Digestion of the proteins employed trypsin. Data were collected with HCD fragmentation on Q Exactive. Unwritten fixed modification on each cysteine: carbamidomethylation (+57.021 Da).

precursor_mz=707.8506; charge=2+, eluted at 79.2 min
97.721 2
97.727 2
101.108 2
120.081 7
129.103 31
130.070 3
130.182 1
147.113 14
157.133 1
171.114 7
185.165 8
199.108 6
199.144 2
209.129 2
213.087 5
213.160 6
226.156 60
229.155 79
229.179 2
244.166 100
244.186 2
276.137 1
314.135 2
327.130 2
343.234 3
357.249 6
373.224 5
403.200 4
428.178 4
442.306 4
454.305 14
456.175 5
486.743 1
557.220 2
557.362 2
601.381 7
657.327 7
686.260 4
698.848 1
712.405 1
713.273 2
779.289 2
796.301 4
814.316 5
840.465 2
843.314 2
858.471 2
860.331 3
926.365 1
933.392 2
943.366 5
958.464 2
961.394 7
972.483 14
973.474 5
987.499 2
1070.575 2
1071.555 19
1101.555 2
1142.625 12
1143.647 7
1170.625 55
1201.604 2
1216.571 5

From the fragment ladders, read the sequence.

With a charge of 2+, the precursor at m/z 707.8506 amounts to 1413.687 Da as a neutral molecule.

Beginning at water plus a proton (19.018), read the y ions from the C-terminus:
y2 229.155: +210.137 = tentatively L/I + P, order unknown
y3 357.249: +128.094 = K
y4 454.305: +97.056 = P
y5 601.381: +147.076 = F
y7 858.471: +257.090 = tentatively C(+57.02) + P, or E + Q, order unknown
y8 987.499: +129.028 = E
y9 1101.555: +114.056 = N
y10 1216.571: +115.016 = D
MH+ exceeds the last y ion by 198.12, corresponding to tentatively V + V

Beginning at a proton (1.007), read the b ions from the N-terminus:
b2 199.108: +198.101 = tentatively P + T, order unknown
b3 314.135: +115.027 = D
b4 428.178: +114.043 = N
b5 557.220: +129.042 = E
b6 686.260: +129.040 = E
b7 814.316: +128.056 = Q
b8 961.394: +147.078 = F

That gives (198.101 Da)DNEEQFPK(210.137 Da); these steps do not settle the rest.

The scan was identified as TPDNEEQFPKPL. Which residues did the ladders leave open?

The gap of 198.101 is TP, calculated 198.100.
The gap of 210.137 is PL, calculated 210.137.
The whole peptide comes to 1413.678 Da, against 1413.687 measured.

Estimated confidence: 99%
Peaks accounted for:
imm K 101.11
imm F 120.08
a2 171.11
b2 199.11
y2 229.16
b3 314.14
int PDN 327.13
y3 357.25
int FPK 373.22
b4 428.18
y4 454.31
int PDNE 456.18
b5 557.22
y5 601.38
y11++ 657.33
b6 686.26
precursor-H2O++ 698.85
y6-NH3 712.41
int PDNEEQ 713.27
b7-H2O 796.30
b7 814.32
y7-H2O 840.47
y7 858.47
a8 933.39
b8-H2O 943.37
b8 961.39
y8 987.50
y9 1101.56
y10 1216.57